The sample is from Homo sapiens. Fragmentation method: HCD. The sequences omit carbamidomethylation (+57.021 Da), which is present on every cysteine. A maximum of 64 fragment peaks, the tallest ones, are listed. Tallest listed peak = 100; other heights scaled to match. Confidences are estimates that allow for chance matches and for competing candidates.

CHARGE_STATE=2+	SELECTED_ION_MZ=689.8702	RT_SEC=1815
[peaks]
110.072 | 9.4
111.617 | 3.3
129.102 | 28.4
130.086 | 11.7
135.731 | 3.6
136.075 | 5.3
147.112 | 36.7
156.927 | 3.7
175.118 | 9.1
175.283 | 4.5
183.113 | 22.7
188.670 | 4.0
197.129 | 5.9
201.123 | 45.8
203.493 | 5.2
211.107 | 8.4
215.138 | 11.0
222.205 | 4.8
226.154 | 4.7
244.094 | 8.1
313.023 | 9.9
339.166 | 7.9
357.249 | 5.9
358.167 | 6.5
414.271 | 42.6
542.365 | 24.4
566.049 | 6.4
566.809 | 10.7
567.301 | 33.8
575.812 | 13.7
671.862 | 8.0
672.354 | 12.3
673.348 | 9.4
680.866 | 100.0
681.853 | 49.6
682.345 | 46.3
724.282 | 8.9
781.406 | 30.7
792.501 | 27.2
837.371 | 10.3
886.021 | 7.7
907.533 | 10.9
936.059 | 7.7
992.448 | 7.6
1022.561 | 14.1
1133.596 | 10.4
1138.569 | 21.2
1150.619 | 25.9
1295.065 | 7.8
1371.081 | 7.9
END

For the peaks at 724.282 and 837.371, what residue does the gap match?
The peaks are 113.089 apart, matching leucine or isoleucine (L/I) with residue mass 113.084.

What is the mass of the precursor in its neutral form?
The calculation (m/z − 1.00728) × 2 returns 1377.726 Da.

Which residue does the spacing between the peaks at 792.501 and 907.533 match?
The distance between the peaks is 115.032, which fits the residue mass of aspartate (D), 115.027.

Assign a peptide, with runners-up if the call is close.
EVQDDHIKGPLK
Estimated probability: 0.99
Not ruled out: -

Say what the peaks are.
147.11 → y1
357.25 → y3
414.27 → y4
542.37 → y5
792.50 → y7
907.53 → y8
1022.56 → y9
1150.62 → y10
575.81 → y10^2
724.28 → b6
837.37 → b7
129.10 → y1-18
130.09 → y1-17
1133.60 → y10-17
566.81 → y10-18^2
567.30 → y10-17^2
211.11 → b2-18
339.17 → b3-18
201.12 → a2
680.87 → parent-18^2
244.09 → int(QD)
110.07 → H immonium